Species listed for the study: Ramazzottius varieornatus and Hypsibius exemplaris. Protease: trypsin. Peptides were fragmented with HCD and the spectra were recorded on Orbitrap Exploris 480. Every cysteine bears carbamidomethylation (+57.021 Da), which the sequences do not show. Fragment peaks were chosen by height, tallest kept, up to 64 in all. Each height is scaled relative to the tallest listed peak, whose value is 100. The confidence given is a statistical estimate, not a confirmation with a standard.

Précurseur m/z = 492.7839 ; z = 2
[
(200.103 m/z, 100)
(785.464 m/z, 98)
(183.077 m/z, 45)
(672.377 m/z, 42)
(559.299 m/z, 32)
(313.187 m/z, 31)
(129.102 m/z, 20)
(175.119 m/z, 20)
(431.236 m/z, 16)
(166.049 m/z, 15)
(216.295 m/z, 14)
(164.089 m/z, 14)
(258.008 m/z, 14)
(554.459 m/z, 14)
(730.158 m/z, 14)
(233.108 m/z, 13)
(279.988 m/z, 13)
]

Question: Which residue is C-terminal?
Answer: Arginine, written R.

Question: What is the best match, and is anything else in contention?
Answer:
  AQLLQQQR: almost certain, 99%

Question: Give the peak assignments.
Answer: [(175.119, "y1"), (183.077, "b2-NH3"), (200.103, "b2"), (313.187, "b3"), (431.236, "y3"), (559.299, "y4"), (672.377, "y5"), (785.464, "y6")]

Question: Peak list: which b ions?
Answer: b2 and b3.